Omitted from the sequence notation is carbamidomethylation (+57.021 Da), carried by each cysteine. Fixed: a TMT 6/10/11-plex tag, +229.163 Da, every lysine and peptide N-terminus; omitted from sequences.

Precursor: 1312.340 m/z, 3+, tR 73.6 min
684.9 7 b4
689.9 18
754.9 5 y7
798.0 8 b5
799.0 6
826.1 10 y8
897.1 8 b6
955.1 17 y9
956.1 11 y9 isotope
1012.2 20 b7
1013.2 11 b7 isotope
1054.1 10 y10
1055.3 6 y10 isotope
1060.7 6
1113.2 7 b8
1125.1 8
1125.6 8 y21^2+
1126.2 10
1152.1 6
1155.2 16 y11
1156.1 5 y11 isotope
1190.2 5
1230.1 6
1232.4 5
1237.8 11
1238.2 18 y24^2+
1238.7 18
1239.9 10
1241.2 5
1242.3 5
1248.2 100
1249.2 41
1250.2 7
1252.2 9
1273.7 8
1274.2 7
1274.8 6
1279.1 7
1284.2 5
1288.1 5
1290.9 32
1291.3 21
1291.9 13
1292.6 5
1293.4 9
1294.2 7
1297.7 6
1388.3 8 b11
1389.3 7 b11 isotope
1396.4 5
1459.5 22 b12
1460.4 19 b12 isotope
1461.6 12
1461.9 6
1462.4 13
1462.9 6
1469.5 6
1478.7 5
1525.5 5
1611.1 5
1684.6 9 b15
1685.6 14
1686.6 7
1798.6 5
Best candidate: QVEVIVDTGAM[Oxidation]APGAPQVQAEEAELTVEAGHTATLR with an M+1 precursor (prob. 75%)
Observed mass: 3933.998 Da (M+1 peak)

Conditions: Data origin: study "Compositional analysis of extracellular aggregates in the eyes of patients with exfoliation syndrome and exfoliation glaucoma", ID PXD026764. The sample material stems from Homo sapiens. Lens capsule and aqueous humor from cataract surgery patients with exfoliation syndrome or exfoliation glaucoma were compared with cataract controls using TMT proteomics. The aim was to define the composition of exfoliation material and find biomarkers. Conditions of this sample: material: lens capsule; fraction: 21% acetonitrile elution step. The peptides result from digestion with trypsin. Instrument = Orbitrap Fusion; fragmentation = CID. Fragment masses are of low resolution, good to about 0.5 m/z.